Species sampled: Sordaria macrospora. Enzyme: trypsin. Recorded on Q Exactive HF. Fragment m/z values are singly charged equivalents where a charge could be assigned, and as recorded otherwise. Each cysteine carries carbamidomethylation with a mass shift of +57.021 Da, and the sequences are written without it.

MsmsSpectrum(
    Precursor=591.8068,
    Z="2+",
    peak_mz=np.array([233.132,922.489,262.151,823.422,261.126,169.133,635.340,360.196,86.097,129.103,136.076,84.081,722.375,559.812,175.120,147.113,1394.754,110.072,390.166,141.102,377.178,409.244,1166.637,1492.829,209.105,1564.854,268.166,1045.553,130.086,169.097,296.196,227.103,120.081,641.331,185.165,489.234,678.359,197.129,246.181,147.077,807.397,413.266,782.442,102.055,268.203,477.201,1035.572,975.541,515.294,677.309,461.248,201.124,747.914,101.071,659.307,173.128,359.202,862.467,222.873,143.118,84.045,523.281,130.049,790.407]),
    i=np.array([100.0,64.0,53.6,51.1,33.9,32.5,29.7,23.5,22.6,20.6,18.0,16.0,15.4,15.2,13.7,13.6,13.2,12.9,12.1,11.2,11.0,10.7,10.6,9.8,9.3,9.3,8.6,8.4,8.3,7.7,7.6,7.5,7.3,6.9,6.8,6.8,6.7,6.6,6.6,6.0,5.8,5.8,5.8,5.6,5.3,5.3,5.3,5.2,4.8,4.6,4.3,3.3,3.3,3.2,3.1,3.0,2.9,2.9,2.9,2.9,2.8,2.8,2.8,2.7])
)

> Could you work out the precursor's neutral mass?
1181.599 Da, which is the difference m/z − 1.00728 multiplied by 2.

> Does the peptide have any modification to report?
Yes (oxidation on M1).

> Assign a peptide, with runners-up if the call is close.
{"M(ox)IVTSPEYVK": 0.99}

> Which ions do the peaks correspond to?
233.132: a2; 922.489: y8; 823.422: y7; 261.126: b2; 635.340: y5; 360.196: b3; 86.097: L/I immonium; 129.103: y1-H2O; 136.076: Y immonium; 84.081: K-NH3 immonium; 722.375: y6; 559.812: prec-CH4SO(2+); 147.113: y1; 390.166: int PEY; 409.244: y3; 130.086: y1-NH3; 296.196: b3-CH4SO; 227.103: int PE; 489.234: int PEYV; 197.129: b2-CH4SO; 246.181: y2; 102.055: E immonium; 477.201: int SPEY; 1035.572: y9; 461.248: b4; 201.124: int VT; 173.128: int VT-CO; 84.045: E-H2O immonium

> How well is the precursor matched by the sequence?
A theoretical m/z of 591.8074 puts the error at -1.0 ppm.

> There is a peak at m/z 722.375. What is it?
For m/z 722.375, the assignment is y6: the last 6 residues (SPEYVK), charge 1+.

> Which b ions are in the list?
b2, b3 and b4.